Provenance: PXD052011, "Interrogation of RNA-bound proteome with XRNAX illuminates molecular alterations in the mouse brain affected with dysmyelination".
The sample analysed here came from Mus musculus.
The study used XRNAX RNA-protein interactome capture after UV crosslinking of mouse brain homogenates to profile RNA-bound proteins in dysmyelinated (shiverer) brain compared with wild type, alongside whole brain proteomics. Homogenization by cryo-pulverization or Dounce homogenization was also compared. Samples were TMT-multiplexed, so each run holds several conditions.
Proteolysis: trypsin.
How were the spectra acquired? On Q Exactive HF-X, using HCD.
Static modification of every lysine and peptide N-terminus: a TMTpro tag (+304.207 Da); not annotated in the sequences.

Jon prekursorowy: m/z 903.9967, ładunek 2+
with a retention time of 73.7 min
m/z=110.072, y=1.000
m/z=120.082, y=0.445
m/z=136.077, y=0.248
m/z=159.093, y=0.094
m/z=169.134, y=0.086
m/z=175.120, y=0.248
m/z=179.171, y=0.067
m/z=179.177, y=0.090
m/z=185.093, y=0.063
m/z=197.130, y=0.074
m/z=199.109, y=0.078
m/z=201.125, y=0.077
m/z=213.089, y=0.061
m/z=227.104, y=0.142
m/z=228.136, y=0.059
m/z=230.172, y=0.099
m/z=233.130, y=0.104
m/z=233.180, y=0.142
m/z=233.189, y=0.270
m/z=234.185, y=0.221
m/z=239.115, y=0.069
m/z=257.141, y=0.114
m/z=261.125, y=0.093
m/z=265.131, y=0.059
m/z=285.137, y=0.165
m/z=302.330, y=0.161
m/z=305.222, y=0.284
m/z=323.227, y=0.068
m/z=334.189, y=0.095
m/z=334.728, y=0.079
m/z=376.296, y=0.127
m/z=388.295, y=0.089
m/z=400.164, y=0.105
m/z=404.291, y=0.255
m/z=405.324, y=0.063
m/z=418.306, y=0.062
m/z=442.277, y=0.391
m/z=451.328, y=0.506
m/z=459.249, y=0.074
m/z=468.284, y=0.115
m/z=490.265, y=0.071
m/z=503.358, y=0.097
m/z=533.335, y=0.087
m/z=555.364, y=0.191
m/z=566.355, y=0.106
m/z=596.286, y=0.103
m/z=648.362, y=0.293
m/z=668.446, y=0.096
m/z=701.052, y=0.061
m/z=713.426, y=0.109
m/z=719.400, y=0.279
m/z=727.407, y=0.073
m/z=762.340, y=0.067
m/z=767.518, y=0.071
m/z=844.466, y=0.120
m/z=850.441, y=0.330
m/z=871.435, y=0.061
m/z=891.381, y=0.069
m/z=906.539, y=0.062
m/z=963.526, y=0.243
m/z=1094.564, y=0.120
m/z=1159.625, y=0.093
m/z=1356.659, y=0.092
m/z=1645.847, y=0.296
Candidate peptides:
1. VEDAMLMFDK: 99%
Share of listed intensity explained: 33%; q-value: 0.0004; Observed mass: 1805.979 Da
Fragment ions: 451.328 = y1 +K, 566.355 = y2 +D, 713.426 = y3 +F, 844.466 = y4 +M, 1159.625 = y7 +AML, 404.291 = b1 +V, 533.335 = b2 +E, 648.362 = b3 +D, 719.400 = b4 +A, 850.441 = b5 +M, 963.526 = b6 +L, 1094.564 = b7 +M, 1356.659 = b9 +FD, 376.296 = a1, 120.082 = immonium F